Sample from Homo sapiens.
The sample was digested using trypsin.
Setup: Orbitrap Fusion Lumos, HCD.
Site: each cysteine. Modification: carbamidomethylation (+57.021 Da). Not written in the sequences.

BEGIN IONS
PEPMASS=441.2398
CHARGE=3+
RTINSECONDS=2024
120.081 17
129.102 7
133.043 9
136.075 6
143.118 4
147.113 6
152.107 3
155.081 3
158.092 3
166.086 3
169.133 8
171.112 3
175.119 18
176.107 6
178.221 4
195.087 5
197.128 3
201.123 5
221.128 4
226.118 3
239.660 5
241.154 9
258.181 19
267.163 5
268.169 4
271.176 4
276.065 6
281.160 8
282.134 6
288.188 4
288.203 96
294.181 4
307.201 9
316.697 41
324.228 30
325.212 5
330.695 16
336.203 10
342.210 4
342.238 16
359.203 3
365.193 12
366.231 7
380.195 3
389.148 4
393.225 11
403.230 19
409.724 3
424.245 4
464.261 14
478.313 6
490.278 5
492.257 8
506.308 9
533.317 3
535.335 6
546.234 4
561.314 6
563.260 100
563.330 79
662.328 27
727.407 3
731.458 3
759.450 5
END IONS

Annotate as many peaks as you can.
mz,ion
175.119,y1
288.203,y2
403.230,y3
563.260,y4
282.134,y4(2+)
662.328,y5
380.195,y6(2+)
336.203,b3
393.225,b4
506.308,b5
563.330,b6
330.695,b7(2+)
759.450,b8
158.092,y1-17
271.176,y2-17
546.234,y4-17
478.313,a5
535.335,a6
731.458,a8
143.118,internal GI-28
155.081,internal GP
169.133,internal PV-28
171.112,internal GI
195.087,internal HG
197.128,internal PV
276.065,internal CD
365.193,internal HGIG
389.148,internal CDL
133.043,imm C(cam)

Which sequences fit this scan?
#1 VVHGIGPVCDLR (prob. 99%)

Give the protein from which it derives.
SEC23-interacting protein (SEC23IP, Q9Y6Y8), residues 449 to 460.

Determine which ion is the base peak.
m/z: 563.260 | Ion: y4 | Description: the last 4 residues (CDLR), charge 1+